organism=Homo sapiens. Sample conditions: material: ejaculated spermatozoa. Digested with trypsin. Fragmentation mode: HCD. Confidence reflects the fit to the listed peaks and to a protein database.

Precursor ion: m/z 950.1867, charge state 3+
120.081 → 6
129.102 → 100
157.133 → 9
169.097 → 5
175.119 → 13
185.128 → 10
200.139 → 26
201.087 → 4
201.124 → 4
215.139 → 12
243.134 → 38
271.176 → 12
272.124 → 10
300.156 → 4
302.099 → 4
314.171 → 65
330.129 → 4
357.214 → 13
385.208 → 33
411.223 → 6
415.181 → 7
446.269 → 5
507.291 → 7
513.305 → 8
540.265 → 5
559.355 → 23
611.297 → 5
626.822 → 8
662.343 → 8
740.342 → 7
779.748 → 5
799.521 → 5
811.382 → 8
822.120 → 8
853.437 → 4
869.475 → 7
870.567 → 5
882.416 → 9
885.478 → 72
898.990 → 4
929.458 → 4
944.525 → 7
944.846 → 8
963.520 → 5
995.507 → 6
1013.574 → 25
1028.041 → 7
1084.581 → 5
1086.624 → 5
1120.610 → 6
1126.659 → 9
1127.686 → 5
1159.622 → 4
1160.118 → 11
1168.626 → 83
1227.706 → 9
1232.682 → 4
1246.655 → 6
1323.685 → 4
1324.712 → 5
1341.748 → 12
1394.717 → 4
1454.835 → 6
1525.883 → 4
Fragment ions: 175.12 y1 +R | 446.27 y4 +ATV | 559.36 y5 +I | 885.48 y8 +PND | 1013.57 y9 +K | 507.29 y9(2+) | 1126.66 y10 +I | 1227.71 y11 +T | 1341.75 y12 +N | 1454.84 y13 +L | 1525.88 y14 +A | 898.99 y17(2+) +AEA | 963.52 y18(2+) +E | 1028.04 y19(2+) +E | 1084.58 y20(2+) +L | 1168.63 y22(2+) +PA | 1232.68 y23(2+) +K | 869.48 y25(3+) +AA | 243.13 b2 +LE | 314.17 b3 +A | 385.21 b4 +A | 513.31 b5 +K | 626.82 b12(2+) | 1323.69 b13 +A | 662.34 b13(2+) | 1394.72 b14 +A | 271.18 y5-H2O(2+) | 1324.71 y12-NH3 | 1159.62 y22-H2O(2+) | 1160.12 y22-NH3(2+) | 853.44 b17-NH3(2+) | 215.14 a2 | 357.21 a4 | 157.13 int. AL-CO | 169.10 int. PA | 185.13 int. AL | 200.14 int. AK | 201.09 int. EA | 201.12 int. TV | 272.12 int. EAA | 300.16 int. DIA | 330.13 int. EEA | 411.22 int. PALE | 540.27 int. PALEE
Putative IDs: {"LEAAKPALEEAEAALNTIKPNDIATVR": "99%"}
PTMs: none
Molecular formula: C124H210N34O42
Monoisotopic mass: 2847.5342 Da
Precursor mass error: +1.4 ppm
Share of listed intensity explained: 74%
Source protein: Dynein axonemal heavy chain 8 (DNAH8, Q96JB1)
Stretches of unproven order: L1-E2, P6-A7, A11-E12, P20-D22, A24-V26